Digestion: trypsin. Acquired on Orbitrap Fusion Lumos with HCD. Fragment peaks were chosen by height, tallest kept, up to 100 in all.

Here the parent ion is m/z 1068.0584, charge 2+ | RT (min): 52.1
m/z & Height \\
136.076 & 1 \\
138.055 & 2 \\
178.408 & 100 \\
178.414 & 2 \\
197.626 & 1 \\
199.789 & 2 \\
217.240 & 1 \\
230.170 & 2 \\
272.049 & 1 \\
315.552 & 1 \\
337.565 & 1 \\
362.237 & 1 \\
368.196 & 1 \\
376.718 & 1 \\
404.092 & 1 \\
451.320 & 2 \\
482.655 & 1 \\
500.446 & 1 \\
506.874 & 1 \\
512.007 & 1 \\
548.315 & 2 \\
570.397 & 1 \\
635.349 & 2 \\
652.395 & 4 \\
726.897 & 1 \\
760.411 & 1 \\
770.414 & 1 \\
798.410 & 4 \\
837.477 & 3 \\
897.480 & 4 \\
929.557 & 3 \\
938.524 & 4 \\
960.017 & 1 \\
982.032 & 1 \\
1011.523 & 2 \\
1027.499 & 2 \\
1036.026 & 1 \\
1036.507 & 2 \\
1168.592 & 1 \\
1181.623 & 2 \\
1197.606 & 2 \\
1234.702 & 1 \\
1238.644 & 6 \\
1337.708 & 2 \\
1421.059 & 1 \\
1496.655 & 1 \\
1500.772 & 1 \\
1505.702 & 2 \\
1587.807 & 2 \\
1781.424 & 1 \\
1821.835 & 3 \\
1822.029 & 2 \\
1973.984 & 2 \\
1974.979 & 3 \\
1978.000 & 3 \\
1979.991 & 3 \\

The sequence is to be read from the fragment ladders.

The precursor, m/z 1068.0584 with charge state 2+, has neutral mass 2134.102 Da.

y series, C-terminal residue first, counted from water plus a proton (19.018):
y1 451.320: +432.302 = K(+304.21)
y 652.395: +201.075 = tentatively N + S, order unknown
y 837.477: +185.082 = tentatively A + N, or G + Q, order unknown
y 938.524: +101.047 = T
y 1181.623: +243.099 = tentatively D + Q, or E + N, or G + W, order unknown
y 1238.644: +57.021 = G
y 1337.708: +99.064 = V
y 1500.772: +163.064 = Y
y 1587.807: +87.035 = S
From the final y ion to the full peptide (MH+): 547.30 = tentatively D + Q, or E + N, or G + W, after taking off the terminal +304.21, order unknown

Reading the b ions from the N-terminus, with a proton (1.007) as the start:
b1 362.237: +361.230 = G with the terminal +304.21
b2 548.315: +186.078 = W
b3 635.349: +87.034 = S
b4 798.410: +163.061 = Y
b5 897.480: +99.070 = V
b 1011.523: +114.043 = perhaps N, or G + G
b 1197.606: +186.083 = W

Across the two ladders, b 1011.523 to the complement of y 1181.623: 57.03 = G

These singly charged ions give only part of the sequence: [TMTpro]-GWSYVGGWT[185.082 Da][201.075 Da]K[TMTpro].

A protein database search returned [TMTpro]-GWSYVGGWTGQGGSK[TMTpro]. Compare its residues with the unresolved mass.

185.082 Da is GQ, whose residues add up to 185.080.
201.075 Da is GGS, whose residues add up to 201.075.
The peptide's calculated mass is 2134.109 Da.

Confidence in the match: confident, 99%
Fragment ions:
mz,ion
1238.64,y10
938.52,y7
798.41,b4
897.48,b5
652.40,y4
837.48,y6
451.32,y1
635.35,b3
1197.61,b8
548.32,b2
1181.62,y9
1337.71,y11
1587.81,y13
1011.52,b7
1500.77,y12
770.41,a4
136.08,imm Y
362.24,b1